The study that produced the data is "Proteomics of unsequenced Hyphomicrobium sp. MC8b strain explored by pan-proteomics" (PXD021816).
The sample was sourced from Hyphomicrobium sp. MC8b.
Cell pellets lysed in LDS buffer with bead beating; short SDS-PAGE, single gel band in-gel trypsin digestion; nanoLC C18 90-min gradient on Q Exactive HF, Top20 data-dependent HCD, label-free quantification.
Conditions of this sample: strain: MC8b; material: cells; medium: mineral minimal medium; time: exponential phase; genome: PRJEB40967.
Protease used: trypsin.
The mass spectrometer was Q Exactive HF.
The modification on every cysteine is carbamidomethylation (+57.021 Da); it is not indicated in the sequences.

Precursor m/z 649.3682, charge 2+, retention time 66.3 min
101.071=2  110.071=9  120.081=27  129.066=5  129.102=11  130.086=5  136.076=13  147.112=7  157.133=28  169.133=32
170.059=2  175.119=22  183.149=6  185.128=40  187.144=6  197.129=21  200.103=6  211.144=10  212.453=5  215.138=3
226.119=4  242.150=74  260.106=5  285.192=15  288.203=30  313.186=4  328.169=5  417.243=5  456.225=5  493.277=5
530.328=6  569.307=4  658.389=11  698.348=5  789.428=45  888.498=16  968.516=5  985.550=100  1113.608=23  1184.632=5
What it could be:
#1 LAGAPVMQLEIR: 99%
Modifications: none | Calculated mass: 1296.7224 Da | Explained intensity: 82% | Bonds covered: 10 of 11 | Precursor neutral mass: 1296.722 Da
Identified fragments:
985.550 → y8
242.150 → b3
789.428 → y6
185.128 → b2
169.133 → int. PV-CO
288.203 → y2
157.133 → a2
1113.608 → y10
175.119 → y1
197.129 → int. PV
888.498 → y7
285.192 → a4
658.389 → y5
530.328 → y4
200.103 → int. AGA
456.225 → int. PVMQ
417.243 → y3
493.277 → y8(2+)
260.106 → int. MQ
129.066 → int. AG
328.169 → int. PVM
968.516 → y8-NH3
226.119 → int. GAP
313.186 → b4
569.307 → int. PVMQL
101.071 → imm Q